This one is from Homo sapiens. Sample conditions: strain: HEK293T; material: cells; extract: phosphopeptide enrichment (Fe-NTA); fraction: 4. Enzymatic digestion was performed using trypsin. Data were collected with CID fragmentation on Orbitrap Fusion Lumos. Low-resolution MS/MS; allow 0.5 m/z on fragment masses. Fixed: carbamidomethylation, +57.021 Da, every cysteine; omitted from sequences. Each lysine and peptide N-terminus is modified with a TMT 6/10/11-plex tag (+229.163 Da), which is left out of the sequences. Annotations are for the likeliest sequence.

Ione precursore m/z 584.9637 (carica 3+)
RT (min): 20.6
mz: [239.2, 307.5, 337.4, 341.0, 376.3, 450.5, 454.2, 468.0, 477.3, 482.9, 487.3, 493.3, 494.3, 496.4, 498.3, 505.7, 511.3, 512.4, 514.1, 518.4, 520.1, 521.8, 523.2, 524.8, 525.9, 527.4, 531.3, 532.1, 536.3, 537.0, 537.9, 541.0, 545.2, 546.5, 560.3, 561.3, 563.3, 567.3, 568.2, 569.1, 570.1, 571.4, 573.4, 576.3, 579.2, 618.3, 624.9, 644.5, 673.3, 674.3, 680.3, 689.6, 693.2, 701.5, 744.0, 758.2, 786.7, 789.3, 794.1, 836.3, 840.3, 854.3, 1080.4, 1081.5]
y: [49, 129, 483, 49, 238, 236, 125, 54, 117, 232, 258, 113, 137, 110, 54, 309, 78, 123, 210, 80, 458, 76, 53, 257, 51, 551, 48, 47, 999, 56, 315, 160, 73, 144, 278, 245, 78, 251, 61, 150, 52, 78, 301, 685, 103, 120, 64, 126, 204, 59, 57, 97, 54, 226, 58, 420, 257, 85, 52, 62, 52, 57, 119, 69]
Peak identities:
376.3,y1
576.3,y3
673.3,y4
337.4,y4++
450.5,y6++
494.3,b2
680.3,b4
854.3,b6
1080.4,b8
541.0,b8++
624.9,b10++
689.6,b11++
487.3,y2-H2O
563.3,b3-H2O
579.2,p-H2O+++
674.3,y4 M+1
1081.5,b8 M+1
Peptide matches: {"S[+79.9663]PSVSSPEPAEK": "60%", "SPS[+79.9663]VSSPEPAEK": "30%"}
Positional isomers that this scan does not fully resolve.